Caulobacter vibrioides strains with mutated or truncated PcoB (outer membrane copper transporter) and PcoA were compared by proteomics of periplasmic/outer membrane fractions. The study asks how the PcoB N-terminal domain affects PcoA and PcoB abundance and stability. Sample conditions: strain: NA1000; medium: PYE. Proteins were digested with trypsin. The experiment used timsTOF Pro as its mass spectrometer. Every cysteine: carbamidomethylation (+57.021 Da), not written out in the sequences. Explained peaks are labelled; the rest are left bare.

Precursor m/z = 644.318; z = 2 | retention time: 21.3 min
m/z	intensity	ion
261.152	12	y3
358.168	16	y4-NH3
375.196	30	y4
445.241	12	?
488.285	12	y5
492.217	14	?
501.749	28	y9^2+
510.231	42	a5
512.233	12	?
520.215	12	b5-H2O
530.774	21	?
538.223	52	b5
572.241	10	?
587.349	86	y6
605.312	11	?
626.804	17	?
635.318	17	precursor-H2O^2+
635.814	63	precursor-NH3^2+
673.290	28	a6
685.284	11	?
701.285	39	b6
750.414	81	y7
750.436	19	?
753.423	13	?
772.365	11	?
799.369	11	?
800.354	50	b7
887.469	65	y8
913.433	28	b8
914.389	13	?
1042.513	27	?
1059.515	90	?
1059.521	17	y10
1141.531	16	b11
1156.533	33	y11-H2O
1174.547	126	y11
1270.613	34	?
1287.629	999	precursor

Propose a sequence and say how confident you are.
LDGDHYVLNGGK (prob. 0.99)